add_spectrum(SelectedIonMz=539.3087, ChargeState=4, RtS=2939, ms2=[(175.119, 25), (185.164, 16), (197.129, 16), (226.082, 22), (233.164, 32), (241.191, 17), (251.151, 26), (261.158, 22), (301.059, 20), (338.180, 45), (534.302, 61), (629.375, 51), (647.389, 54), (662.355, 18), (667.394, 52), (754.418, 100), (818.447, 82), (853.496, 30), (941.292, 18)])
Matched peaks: 175.119 -> y1, 667.394 -> y5, 754.418 -> y6, 853.496 -> y7, 251.151 -> b2, 338.180 -> b3, 534.302 -> b5, 647.389 -> b6, 629.375 -> b6-H2O, 197.129 -> internal-PV
Best candidate: IHSPVLVNQAELVSHELIR - strong, 90%
Modifications: none
Theoretical neutral mass: 2153.1957 Da
Mass error: +4.6 ppm
Explained intensity: 65%
Bond coverage: 8 of 18
Measured neutral mass: 2153.206 Da
Stretches of unproven order: I1-H2, P4-V5, V7-L12, H15-I18

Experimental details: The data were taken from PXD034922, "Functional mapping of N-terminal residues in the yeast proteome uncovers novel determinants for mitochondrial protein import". Sample: Saccharomyces cerevisiae. The study tests whether N-terminal acetyltransferases NatA, NatB and NatC bind translating ribosomes that make specific sets of proteins, especially mitochondrial precursors for NatC. Protein A-tagged catalytic subunits (Ard1p, Nat3p, Mak3p) were immunoprecipitated by selective translating ribosome affinity purification, with an untagged strain as control. Co-purified proteins were identified by label-free LC-MS/MS in two independent experiments. IgG affinity purification of protein A-tagged NAT subunits with ribosomes; overnight trypsin digestion; nanoLC C18 50 cm column, 98 min gradient; Q Exactive Plus, positive mode, Top20 data-dependent HCD. Experimental condition: strain: BY4741; material: cells; genotype: ARD1-protein A tagged; treatment: bait Ard1p (NatA); extract: IgG affinity purification of translating ribosomes (sel-TRAP). The proteins underwent trypsin digestion. Peptides were fragmented with HCD.